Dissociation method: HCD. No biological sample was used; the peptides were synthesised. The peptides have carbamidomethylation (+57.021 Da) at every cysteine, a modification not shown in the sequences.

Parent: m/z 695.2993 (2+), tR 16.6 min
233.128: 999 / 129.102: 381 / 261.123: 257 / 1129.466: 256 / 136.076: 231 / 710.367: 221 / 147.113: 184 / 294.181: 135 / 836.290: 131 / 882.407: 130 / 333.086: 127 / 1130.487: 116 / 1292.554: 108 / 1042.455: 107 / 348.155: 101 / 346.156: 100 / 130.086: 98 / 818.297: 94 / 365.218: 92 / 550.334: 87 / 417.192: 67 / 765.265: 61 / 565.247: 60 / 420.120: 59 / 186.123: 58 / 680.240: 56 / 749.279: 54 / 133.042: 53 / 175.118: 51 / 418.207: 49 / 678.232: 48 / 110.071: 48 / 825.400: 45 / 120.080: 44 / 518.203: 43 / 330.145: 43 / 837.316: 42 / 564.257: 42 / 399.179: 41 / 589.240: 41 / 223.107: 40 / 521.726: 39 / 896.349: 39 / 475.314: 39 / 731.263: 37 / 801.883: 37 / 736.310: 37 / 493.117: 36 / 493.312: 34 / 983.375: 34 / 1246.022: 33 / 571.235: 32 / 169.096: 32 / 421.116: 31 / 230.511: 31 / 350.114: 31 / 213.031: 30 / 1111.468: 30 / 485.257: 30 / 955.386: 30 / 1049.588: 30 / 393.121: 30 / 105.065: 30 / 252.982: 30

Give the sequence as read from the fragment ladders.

At charge 2+, a precursor m/z of 695.2993 gives a neutral mass of 1388.584 Da.

Starting from water plus a proton (19.018), the y series reads from the C-terminus:
y1 147.113: +128.095 = K
y2 294.181: +147.068 = F
y3 365.218: +71.037 = A
y4 493.312: +128.094 = K
y5 550.334: +57.022 = G
y6 710.367: +160.033 = C(+57.02)
y7 825.400: +115.033 = D
y8 882.407: +57.007 = G
y9 1042.455: +160.048 = C(+57.02)
y11 1292.554: +250.099 = a gap (could be S + Y, in either order)
Subtracting the last y ion from MH+: 97.04 = P

Starting from a proton (1.007), the b series reads from the N-terminus:
b2 261.123: +260.116 = a gap (could be L/I + M(+15.99), or P + Y, in either order)
b3 348.155: +87.032 = S
b ion 680.240: +332.085 = a gap (residues unknown)

Joining the ladders at b 261.123 and y 1292.554: 163.08 = Y

Spectrum assigned to PYSCGDCGKAFK (calc. 1388.585 Da).

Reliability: 99%
Fragment assignments: 147.113 (y(1)) | 294.181 (y(2)) | 365.218 (y(3)) | 493.312 (y(4)) | 550.334 (y(5)) | 710.367 (y(6)) | 825.400 (y(7)) | 882.407 (y(8)) | 1042.455 (y(9)) | 521.726 (y(9)²⁺) | 1129.466 (y(10)) | 565.247 (y(10)²⁺) | 1292.554 (y(11)) | 261.123 (b(2)) | 348.155 (b(3)) | 680.240 (b(6)) | 129.102 (y(1)-H2O) | 130.086 (y(1)-NH3) | 1111.468 (y(10)-H2O) | 330.145 (b(3)-H2O) | 233.128 (a(2)) | 186.123 (int. GK) | 333.086 (int. CGD) | 346.156 (int. CGK) | 417.192 (int. CGKA) | 420.120 (int. SCGD) | 493.117 (int. CGDC) | 120.080 (imm F) | 133.042 (imm C(cam)) | 136.076 (imm Y)